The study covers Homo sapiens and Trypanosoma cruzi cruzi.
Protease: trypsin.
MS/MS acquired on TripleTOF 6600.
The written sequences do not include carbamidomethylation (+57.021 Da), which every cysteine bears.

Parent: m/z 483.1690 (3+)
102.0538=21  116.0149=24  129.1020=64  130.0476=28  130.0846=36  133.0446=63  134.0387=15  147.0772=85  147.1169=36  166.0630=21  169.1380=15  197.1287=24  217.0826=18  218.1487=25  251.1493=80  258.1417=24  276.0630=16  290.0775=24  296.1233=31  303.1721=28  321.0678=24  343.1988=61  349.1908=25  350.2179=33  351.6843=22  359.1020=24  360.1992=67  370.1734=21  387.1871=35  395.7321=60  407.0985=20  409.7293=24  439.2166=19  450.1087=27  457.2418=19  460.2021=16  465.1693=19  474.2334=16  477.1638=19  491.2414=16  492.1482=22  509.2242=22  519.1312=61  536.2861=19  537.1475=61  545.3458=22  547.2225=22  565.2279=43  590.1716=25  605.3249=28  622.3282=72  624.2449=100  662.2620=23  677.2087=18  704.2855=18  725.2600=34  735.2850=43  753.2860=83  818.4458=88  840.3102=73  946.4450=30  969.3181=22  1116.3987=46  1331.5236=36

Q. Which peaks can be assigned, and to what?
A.
218.1487: y2+
349.1908: y3+
509.2242: y4+
624.2449: y5+
753.2860: y6+
840.3102: y7+
321.0678: b2+
450.1087: b3+
537.1475: b4+
129.1020: y1-H2O+
130.0846: y1-NH3+
735.2850: y6-H2O+
519.1312: b4-H2O+
590.1716: b5-H2O+
677.2087: b6-H2O+
133.0446: a1+
477.1638: precursor-H2O+++
102.0538: imm E

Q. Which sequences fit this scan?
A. CCESASEDCMAK
Posterior probability: 0.99

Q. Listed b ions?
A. b2, b3 and b4.

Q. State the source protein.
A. Vitamin D-binding protein (GC, P02774, Homo sapiens), residues 265 to 276.

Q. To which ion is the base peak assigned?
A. The ion y5+ gives the peak at m/z 624.2449; it corresponds to the last 5 residues (DCMAK), charge 1+.